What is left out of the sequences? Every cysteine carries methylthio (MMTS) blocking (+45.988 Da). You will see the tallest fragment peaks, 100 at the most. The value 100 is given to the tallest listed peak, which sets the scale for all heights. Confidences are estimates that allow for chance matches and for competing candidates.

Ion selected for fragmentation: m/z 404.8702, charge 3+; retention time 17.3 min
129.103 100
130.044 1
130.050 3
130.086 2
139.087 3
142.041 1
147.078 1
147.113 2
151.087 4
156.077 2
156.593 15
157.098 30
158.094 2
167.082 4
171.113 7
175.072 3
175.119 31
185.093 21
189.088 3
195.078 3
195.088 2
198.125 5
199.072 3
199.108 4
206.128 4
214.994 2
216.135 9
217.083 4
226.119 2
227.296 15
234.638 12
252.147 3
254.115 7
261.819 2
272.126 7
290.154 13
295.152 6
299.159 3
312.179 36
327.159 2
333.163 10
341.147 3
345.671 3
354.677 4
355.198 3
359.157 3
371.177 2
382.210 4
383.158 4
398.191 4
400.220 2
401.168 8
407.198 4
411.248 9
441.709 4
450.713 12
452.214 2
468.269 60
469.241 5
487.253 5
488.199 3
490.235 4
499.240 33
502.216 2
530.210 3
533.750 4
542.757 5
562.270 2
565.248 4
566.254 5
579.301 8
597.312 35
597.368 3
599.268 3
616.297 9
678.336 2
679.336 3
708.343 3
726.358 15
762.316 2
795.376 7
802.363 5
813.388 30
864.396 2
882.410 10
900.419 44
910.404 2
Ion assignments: 175.119 y1 +R | 312.179 y2 +H | 156.593 y2^2 | 411.248 y3 +V | 206.128 y3^2 | 468.269 y4 +G | 234.638 y4^2 | 597.312 y5 +E | 299.159 y5^2 | 726.358 y6 +E | 813.388 y7 +S | 407.198 y7^2 | 900.419 y8 +S | 450.713 y8^2 | 499.240 y9^2 +P | 333.163 y9^3 | 542.757 y10^2 +S | 216.135 b2 +KS | 157.098 b3^2 +P | 400.220 b4 +S | 487.253 b5 +S | 616.297 b6 +E | 802.363 b8 +EG | 158.094 y1-17 | 295.152 y2-17 | 579.301 y5-18 | 290.154 y5-18^2 | 708.343 y6-18 | 354.677 y6-18^2 | 795.376 y7-18 | 398.191 y7-18^2 | 882.410 y8-18 | 441.709 y8-18^2 | 490.235 y9-18^2 | 533.750 y10-18^2 | 198.125 b2-18 | 199.108 b2-17 | 382.210 b4-18 | 469.241 b5-18 | 599.268 b6-17 | 147.078 int SS-28 | 167.082 int SP-18 | 175.072 int SS | 185.093 int SP | 189.088 int SE-28 | 199.072 int SE-18 | 217.083 int SE | 254.115 int SPS-18 | 272.126 int SPS | 359.157 int SPSS | 401.168 int PSSE | 530.210 int PSSEE
Peptide: KSPSSEEGVHR [secure, 99%]
Mods: none | Precursor mass error: -0.6 ppm | Explained intensity: 74% | Bonds covered: 10 of 10 | Residues the ladder does not order: none

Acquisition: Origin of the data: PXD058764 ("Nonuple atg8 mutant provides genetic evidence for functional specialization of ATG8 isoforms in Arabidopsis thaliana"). Source species: Arabidopsis thaliana. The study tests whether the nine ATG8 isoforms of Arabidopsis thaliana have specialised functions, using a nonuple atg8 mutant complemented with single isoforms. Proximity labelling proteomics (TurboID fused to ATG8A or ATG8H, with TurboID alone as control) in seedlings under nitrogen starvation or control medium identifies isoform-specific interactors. Recorded for this sample: strain: Col-0; material: seedlings, 7-day-old; extract: streptavidin pull-down of biotinylated proteins, on-bead trypsin digest. Proteins were subjected to digestion with trypsin. Setup: Orbitrap Exploris 480, HCD.